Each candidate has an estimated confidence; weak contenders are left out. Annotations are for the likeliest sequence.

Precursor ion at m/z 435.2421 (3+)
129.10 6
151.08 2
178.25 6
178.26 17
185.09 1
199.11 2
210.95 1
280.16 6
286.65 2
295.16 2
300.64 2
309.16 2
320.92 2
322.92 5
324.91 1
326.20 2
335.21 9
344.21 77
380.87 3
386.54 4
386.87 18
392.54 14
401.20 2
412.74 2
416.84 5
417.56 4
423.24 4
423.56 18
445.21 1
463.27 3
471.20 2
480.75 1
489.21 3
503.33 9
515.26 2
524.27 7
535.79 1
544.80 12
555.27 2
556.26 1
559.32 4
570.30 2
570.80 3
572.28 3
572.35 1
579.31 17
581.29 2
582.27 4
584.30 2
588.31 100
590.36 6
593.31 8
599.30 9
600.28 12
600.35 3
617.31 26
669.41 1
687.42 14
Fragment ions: {"y4": 503.33, "y5 +S": 590.36, "y6 +P": 687.42, "y6++": 344.21, "y7++ +H": 412.74, "y8++ +T": 463.27, "y9++ +Y": 544.80, "y10++ +S": 588.31, "y10+++": 392.54, "b5": 617.31, "b5++": 309.16, "b7++ +PS": 401.20, "b10++ +SLR": 579.31, "y1-H2O": 129.10, "y5-H2O": 572.35, "y6-H2O": 669.41, "y6-H2O++": 335.21, "y9-H2O++": 535.79, "b2-NH3": 199.11, "b5-H2O": 599.30, "b5-NH3": 600.28, "b5-NH3++": 300.64, "b10-H2O++": 570.30, "b10-NH3++": 570.80, "internal PS": 185.09, "internal SYTH": 489.21}
Interpretation: KSYTHPSSLRK (prob. 99%)
Theoretical neutral mass: 1302.7044 Da
Error: +0.0 ppm
Neutral mass: 1302.704 Da
Order taken from the database: S8-R10

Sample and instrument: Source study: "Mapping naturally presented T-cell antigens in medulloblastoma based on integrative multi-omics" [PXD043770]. Biological source: Homo sapiens. Conditions of this sample: material: brain tumor tissue; clinical group: medulloblastoma; extract: HLA class I immunoprecipitation (W6/32). Digestion protocol: none (no protease). Which instrument and fragmentation? Orbitrap Fusion Lumos and CID.